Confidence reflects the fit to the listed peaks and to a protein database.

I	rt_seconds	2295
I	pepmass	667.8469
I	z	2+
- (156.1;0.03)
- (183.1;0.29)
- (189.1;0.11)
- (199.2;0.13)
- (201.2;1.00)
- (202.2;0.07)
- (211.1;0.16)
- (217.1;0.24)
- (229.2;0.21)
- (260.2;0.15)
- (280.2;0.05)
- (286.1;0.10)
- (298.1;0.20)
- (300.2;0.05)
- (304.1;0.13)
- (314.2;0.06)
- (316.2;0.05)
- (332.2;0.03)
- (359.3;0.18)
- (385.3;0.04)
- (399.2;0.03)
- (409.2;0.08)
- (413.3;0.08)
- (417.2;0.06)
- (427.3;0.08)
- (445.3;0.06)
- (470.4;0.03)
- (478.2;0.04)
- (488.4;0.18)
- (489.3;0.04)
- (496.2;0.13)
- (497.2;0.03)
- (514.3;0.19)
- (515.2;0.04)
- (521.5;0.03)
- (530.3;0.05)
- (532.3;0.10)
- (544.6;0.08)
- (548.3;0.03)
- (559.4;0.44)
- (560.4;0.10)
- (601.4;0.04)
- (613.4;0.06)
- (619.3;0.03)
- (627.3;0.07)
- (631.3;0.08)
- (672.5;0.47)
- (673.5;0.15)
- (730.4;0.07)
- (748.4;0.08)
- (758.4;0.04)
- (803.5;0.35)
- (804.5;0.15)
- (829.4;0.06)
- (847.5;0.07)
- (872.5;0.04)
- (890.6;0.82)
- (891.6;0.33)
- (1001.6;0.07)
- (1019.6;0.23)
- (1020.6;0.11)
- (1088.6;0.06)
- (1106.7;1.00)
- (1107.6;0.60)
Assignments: y2 +LK at 260.2 | y3 +V at 359.3 | y4 +E at 488.4 | y5 +A at 559.4 | y6 +L at 672.5 | y7 +M at 803.5 | y8 +S at 890.6 | y9 +E at 1019.6 | y10 +S at 1106.7 | b2 +EV at 229.2 | b3 +S at 316.2 | b4 +E at 445.3 | b5 +S at 532.3 | b8 +MLA at 847.5 | y4-H2O at 470.4 | y8-H2O at 872.5 | y9-H2O at 1001.6 | y10-H2O at 1088.6 | b2-H2O at 211.1 | b3-H2O at 298.1 | b4-H2O at 427.3 | b5-H2O at 514.3 | b7-H2O at 758.4 | b8-H2O at 829.4 | a2 at 201.2 | a4 at 417.2 | a7 at 748.4 | y4 M+1 at 489.3 | y5 M+1 at 560.4 | y6 M+1 at 673.5 | y7 M+1 at 804.5 | y8 M+1 at 891.6 | y9 M+1 at 1020.6 | y10 M+1 at 1107.6
Proposed peptide: EVSESMLAEVLK
Match confidence: high, 99%
Formula: C57H99N13O21S
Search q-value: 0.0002
Precursor neutral mass: 1333.679 Da
Order not shown by the fragments: E1-V2, L11-K12

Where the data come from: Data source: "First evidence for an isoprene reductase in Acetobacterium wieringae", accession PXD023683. Recorded for this sample: organism: enrichment culture (Acetobacterium wieringae and Comamonas sp.); material: cells; medium: H2/bicarbonate minimal medium; treatment: no isoprene; time: 10 days. The digestion used trypsin. Acquisition details: instrument Orbitrap Fusion Lumos, fragmentation HCD. Fragment masses are of low resolution, good to about 0.5 m/z.